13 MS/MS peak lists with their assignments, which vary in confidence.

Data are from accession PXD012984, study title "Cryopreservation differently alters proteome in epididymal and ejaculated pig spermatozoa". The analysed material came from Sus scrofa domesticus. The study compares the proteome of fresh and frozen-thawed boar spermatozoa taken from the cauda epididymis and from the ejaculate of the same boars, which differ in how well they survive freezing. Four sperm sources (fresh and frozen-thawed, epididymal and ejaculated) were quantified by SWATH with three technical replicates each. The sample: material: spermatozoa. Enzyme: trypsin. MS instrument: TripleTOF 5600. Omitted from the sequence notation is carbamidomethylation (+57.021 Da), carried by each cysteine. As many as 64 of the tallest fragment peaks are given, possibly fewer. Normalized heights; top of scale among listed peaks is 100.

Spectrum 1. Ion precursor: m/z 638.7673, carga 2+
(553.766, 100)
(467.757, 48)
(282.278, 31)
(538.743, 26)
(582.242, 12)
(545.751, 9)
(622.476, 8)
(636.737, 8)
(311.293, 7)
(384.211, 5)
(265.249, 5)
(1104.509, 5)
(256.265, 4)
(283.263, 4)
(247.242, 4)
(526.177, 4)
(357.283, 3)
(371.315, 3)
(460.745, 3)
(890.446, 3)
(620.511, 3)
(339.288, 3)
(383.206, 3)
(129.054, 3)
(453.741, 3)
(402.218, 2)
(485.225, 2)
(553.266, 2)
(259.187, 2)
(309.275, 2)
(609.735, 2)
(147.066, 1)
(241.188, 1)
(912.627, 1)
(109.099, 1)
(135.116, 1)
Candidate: no reliable match

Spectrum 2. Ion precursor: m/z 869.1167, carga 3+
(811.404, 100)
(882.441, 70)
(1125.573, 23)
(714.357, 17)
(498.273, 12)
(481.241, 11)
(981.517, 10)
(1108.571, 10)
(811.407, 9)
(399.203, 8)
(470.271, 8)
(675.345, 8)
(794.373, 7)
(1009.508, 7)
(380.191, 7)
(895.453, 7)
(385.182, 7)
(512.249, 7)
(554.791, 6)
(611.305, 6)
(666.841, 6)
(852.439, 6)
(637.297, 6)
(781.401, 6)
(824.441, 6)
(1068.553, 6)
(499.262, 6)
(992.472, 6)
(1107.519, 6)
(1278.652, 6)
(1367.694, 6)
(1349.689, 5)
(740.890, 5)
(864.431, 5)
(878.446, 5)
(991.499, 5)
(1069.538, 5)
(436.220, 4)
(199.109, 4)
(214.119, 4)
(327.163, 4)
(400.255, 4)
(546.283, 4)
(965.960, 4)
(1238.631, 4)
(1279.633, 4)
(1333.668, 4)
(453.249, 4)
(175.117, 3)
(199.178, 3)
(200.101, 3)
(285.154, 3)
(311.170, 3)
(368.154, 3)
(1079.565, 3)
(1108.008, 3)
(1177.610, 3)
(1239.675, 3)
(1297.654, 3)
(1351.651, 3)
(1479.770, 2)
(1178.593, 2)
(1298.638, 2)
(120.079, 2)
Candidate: none found

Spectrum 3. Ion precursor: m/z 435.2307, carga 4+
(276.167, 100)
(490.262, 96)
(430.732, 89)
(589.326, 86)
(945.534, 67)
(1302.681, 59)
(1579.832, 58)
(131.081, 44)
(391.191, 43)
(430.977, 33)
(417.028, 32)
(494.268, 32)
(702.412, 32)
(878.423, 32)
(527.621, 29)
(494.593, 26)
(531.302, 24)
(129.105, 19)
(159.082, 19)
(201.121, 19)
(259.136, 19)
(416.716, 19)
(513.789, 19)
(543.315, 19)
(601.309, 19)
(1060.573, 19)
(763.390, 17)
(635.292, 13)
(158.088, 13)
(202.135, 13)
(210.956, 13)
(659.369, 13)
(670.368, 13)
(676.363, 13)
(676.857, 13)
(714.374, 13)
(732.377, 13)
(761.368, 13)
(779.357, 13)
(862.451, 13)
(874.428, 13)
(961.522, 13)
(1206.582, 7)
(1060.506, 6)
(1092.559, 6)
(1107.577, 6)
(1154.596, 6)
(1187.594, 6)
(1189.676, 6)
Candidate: no peptide assigned

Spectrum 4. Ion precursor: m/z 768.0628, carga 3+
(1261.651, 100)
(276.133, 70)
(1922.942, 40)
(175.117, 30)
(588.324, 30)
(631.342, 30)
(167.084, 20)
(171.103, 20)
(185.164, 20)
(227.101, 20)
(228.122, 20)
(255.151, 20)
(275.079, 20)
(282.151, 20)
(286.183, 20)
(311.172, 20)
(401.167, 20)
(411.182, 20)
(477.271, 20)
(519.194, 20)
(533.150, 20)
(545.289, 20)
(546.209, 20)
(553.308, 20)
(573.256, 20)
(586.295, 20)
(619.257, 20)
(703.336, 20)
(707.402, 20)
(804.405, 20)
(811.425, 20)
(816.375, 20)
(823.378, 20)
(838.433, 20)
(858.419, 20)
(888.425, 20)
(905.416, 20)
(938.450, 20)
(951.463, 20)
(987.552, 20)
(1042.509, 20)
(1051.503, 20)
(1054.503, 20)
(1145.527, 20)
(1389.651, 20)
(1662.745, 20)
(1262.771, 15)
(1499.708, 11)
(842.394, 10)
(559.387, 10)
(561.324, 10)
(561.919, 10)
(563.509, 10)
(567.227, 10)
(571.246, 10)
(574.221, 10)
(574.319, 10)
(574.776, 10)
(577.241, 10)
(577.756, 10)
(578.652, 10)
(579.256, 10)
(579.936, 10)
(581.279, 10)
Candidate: unknown

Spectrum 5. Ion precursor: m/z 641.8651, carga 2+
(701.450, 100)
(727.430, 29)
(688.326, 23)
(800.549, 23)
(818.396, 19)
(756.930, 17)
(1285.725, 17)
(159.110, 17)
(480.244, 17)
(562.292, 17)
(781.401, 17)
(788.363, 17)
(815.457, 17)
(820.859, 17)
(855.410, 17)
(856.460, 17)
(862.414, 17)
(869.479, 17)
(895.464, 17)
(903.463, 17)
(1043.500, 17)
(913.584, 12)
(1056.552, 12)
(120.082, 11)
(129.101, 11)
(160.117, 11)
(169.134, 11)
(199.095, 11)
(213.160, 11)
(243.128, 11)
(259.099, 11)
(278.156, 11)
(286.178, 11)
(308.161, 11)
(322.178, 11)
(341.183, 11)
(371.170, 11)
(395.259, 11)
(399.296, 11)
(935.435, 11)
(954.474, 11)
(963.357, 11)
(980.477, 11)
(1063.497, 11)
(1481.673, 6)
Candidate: no confident match

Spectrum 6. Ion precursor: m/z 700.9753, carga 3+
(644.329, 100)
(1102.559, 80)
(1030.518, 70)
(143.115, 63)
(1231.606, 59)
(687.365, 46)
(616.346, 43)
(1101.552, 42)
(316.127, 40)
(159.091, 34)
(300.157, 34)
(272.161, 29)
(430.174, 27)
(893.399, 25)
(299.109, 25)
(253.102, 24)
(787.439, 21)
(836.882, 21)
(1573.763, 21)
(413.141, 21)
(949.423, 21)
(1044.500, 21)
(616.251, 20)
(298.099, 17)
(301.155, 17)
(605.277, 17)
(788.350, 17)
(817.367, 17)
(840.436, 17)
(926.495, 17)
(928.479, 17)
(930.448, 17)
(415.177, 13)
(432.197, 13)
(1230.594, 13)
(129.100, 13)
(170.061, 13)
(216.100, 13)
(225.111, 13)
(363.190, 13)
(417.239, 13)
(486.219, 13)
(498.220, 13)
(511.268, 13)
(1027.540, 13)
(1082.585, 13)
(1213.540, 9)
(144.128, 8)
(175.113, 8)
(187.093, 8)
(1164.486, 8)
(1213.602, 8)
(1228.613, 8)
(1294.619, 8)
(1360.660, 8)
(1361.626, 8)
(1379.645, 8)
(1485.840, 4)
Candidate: no reliable match

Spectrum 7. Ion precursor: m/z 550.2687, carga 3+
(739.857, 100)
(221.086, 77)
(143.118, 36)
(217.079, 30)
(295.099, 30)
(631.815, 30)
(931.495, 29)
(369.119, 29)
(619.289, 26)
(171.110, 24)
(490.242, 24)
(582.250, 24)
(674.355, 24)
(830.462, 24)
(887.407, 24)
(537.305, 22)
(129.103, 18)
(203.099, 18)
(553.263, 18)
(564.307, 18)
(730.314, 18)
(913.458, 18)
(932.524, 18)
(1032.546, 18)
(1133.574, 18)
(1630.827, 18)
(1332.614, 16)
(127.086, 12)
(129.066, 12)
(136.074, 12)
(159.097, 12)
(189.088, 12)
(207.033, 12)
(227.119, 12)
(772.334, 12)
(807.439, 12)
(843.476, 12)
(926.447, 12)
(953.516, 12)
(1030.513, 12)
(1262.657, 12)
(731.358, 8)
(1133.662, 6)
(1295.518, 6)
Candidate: no reliable match

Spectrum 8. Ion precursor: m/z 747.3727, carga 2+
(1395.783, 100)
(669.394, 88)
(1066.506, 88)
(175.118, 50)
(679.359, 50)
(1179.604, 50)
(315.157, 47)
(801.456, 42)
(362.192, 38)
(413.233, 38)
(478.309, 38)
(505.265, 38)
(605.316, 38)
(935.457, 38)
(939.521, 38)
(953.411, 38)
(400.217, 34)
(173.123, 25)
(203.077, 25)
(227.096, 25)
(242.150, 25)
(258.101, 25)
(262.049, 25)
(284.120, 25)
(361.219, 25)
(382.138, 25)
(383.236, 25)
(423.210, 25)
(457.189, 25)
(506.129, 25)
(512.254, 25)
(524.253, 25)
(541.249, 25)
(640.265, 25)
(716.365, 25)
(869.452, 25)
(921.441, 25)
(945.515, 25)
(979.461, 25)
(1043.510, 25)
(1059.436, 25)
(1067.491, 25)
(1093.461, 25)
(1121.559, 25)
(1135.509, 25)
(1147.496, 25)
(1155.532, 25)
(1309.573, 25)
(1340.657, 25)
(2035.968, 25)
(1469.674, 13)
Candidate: unassigned

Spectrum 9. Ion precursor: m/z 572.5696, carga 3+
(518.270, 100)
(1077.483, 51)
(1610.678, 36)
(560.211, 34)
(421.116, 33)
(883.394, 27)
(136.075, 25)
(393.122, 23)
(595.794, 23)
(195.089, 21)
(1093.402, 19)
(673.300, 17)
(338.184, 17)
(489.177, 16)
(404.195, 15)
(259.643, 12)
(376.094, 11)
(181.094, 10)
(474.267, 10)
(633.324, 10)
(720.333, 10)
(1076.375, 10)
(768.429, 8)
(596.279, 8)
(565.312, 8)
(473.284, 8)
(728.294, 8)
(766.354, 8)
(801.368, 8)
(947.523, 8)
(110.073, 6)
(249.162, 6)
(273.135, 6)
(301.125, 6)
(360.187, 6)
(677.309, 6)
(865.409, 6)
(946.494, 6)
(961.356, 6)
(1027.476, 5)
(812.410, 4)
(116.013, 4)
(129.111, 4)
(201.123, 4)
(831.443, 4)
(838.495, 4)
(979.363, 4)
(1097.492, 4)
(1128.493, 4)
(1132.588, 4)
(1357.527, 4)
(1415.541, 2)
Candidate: no peptide assigned

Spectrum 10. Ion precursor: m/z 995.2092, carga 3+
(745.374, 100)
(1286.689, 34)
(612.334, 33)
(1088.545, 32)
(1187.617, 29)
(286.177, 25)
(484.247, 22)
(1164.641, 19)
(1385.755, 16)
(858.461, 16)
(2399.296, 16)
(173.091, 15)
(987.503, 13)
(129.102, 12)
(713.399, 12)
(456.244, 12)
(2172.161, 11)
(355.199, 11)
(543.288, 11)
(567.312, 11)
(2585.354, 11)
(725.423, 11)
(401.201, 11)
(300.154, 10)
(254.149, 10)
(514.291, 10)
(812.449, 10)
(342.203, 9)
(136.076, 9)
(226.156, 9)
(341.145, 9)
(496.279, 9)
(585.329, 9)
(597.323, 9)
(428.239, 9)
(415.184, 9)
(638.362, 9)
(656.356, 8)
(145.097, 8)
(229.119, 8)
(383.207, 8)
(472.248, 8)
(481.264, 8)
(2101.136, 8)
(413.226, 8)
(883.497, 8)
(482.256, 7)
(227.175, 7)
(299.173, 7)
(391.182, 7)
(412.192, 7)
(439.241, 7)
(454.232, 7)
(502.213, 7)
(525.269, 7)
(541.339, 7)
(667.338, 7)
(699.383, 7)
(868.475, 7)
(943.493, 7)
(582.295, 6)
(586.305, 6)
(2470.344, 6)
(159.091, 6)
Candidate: no peptide assigned

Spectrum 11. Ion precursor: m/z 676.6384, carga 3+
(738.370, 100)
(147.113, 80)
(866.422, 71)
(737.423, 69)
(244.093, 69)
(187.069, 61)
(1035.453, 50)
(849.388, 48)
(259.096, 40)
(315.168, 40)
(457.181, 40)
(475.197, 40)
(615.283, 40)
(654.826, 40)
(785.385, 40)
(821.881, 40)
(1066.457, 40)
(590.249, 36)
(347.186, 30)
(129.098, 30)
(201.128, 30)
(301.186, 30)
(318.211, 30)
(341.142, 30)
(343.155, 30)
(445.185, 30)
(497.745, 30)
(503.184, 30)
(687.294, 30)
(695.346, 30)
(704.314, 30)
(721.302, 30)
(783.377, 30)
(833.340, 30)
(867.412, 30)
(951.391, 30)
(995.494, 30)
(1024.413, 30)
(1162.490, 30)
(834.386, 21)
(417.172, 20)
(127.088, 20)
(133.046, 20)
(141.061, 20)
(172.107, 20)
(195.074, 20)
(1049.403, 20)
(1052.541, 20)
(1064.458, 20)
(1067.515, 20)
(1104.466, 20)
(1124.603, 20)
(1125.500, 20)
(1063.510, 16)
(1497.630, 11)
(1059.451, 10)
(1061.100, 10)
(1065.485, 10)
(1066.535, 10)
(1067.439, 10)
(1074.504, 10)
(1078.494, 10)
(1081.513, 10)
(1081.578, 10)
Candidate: none found

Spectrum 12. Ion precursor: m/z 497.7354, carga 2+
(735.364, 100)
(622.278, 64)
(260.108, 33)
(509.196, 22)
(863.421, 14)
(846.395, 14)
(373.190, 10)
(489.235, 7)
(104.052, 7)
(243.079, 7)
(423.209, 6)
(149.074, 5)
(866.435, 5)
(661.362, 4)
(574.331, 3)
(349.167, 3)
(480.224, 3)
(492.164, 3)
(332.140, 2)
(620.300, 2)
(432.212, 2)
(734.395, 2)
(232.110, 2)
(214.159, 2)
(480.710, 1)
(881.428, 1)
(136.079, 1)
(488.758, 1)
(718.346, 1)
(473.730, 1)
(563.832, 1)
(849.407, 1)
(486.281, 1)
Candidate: no reliable match

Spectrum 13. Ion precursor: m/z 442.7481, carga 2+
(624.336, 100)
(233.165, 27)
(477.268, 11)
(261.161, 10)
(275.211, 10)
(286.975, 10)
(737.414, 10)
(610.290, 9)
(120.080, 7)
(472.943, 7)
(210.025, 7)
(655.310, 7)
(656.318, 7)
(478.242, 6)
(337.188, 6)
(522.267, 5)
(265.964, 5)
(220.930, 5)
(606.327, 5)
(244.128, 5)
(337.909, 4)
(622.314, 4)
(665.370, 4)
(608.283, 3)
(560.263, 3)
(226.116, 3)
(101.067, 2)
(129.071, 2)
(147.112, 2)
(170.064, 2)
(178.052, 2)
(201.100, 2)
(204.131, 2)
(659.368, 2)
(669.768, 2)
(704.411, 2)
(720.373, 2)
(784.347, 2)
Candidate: FIFSDKK (0.80) / another sequence or form (0.20)
Ion assignments: {"y5+": 624.336, "a2+": 233.165, "y4+": 477.268, "b2+": 261.161, "y2+": 275.211, "y6+": 737.414, "b5+": 610.290, "immonium F": 120.080, "y5-H2O+": 606.327, "int DK": 244.128, "y1+": 147.112, "b6-H2O+": 720.373}